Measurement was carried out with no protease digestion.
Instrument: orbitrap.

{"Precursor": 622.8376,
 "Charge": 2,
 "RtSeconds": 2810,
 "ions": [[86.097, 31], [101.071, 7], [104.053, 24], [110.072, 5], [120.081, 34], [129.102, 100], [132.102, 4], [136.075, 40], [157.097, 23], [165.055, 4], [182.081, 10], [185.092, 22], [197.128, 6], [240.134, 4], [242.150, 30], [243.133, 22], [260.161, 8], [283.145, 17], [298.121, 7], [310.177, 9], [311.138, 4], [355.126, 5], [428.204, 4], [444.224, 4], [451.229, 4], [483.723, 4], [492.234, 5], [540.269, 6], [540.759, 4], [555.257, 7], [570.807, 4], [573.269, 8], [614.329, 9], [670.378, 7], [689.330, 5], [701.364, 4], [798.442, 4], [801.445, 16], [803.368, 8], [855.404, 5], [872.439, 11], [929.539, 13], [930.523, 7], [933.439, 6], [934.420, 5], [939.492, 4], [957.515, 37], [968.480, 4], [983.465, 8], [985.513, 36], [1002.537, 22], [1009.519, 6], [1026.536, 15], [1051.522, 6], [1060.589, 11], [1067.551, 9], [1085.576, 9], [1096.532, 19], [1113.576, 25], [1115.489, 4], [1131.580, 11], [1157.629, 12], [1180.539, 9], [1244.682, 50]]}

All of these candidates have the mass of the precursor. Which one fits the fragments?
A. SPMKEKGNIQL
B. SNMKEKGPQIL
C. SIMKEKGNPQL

Option A.

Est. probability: 99%
Matched peaks:
86.10,imm. L/I
101.07,imm. Q
104.05,imm. M
132.10,y(1)
157.10,a(2)
185.09,b(2)
242.15,y(2)-H2O
243.13,y(2)-NH3
260.16,y(2)
298.12,b(3)-H2O
428.20,b(8)-NH3 2+
444.22,b(4)
555.26,b(5)-H2O
570.81,y(10)-NH3 2+
573.27,b(5)
614.33,precursor-NH3 2+
701.36,b(6)
801.45,y(7)
855.40,b(8)-NH3
929.54,y(8)
957.52,a(9)
968.48,b(9)-NH3
985.51,b(9)
1060.59,y(9)
1085.58,a(10)
1113.58,b(10)
1157.63,y(10)